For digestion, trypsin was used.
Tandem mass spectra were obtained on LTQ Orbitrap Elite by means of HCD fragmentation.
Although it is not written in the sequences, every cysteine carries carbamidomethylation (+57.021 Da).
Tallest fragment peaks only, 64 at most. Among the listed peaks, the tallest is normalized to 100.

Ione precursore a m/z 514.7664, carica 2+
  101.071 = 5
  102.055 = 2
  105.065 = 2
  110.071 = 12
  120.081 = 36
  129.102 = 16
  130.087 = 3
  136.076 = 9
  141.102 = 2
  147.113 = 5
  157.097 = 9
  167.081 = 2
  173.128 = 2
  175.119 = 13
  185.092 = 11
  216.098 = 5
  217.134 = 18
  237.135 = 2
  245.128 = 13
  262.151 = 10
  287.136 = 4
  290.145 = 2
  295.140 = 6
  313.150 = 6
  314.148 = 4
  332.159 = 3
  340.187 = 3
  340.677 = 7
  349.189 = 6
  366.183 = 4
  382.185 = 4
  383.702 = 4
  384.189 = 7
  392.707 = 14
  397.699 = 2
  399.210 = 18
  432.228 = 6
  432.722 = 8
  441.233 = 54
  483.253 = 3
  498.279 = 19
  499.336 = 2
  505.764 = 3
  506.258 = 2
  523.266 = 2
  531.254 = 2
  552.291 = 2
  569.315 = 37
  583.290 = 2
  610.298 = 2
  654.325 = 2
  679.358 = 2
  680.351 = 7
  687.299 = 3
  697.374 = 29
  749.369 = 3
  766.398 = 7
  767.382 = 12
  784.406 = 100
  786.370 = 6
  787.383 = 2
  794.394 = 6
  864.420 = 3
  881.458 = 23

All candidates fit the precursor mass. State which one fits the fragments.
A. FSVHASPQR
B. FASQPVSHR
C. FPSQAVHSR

Answer: C
Count the b and y ions that match: 3 for A, 6 for B and 15 for C.

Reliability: almost certain
Fragment annotation: 175.119 y1, 262.151 y2, 399.210 y3, 498.279 y4, 569.315 y5, 697.374 y6, 349.189 y6^2+, 784.406 y7, 392.707 y7^2+, 881.458 y8, 441.233 y8^2+, 245.128 b2, 332.159 b3, 531.254 b5, 767.382 b7, 382.185 y3-NH3, 552.291 y5-NH3, 679.358 y6-H2O, 680.351 y6-NH3, 340.187 y6-H2O^2+, 340.677 y6-NH3^2+, 766.398 y7-H2O, 383.702 y7-H2O^2+, 432.228 y8-H2O^2+, 432.722 y8-NH3^2+, 314.148 b3-H2O, 749.369 b7-H2O, 217.134 a2, 505.764 precursor-H2O^2+, 506.258 precursor-NH3^2+, 157.097 internal PS-CO, 167.081 internal PS-H2O, 185.092 internal PS, 216.098 internal SQ, 237.135 internal VH, 287.136 internal SQA, 295.140 internal PSQ-H2O, 313.150 internal PSQ, 384.189 internal PSQA, 483.253 internal PSQAV, 101.071 imm Q, 110.071 imm H, 120.081 imm F